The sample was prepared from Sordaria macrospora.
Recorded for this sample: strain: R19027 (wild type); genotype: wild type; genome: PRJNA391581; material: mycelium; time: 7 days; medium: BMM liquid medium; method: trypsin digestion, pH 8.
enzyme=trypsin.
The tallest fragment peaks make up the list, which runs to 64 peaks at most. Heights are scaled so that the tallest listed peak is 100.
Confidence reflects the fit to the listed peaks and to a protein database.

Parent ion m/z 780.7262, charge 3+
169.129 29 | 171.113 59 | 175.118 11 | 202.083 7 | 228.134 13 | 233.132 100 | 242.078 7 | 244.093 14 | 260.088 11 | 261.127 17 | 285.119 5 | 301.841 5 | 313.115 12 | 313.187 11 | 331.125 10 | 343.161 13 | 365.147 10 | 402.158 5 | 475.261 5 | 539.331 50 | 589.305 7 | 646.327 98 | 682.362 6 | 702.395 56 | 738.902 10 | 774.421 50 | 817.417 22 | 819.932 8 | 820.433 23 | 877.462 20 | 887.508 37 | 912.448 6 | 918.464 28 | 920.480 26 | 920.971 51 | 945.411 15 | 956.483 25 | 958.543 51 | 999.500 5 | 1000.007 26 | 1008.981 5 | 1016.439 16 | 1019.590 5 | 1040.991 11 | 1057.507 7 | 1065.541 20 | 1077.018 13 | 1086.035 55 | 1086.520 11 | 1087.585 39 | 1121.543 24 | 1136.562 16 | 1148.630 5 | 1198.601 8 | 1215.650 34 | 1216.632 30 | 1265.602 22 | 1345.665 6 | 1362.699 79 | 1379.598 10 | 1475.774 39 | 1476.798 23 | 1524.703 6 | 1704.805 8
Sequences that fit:
  VAGDSASNYLFQEALKGNTGAAR [near certain]
Modified residues: none
Chemical formula: C100H158N30O35
Calculated monoisotopic mass: 2339.1506 Da
Precursor mass error: +2.6 ppm
Explained intensity: 42%
Bond coverage: 15 of 22
Taxon: Sordaria macrospora
Precursor neutral mass: 2339.157 Da
Order taken from the database: V1-A2, S5-A6, S7-N8, Y9-L10, T19-A22
Fragment ions: 175.118 is y1, 475.261 is y5, 589.305 is y6, 646.327 is y7, 774.421 is y8, 887.508 is y9, 958.543 is y10, 1087.585 is y11, 1215.650 is y12, 1362.699 is y13, 819.932 is y15 2+, 920.480 is y17 2+, 999.500 is y19 2+, 171.113 is b2, 228.134 is b3, 343.161 is b4, 1077.018 is y21-NH3 2+, 202.083 is SN internal, 242.078 is GDS-H2O internal, 244.093 is AGD internal, 260.088 is GDS internal, 331.125 is AGDS internal, 365.147 is SNY internal
Likely co-fragmented peptide: M(+15.99)IPSKPM(+15.99)C(+57.02)VEAFTDYPPLGR/3 at m/z 781.04, with 261.127 is b2, 539.331 is y5, 702.395 is y6, 817.417 is y7, 918.464 is y8, 1065.541 is y9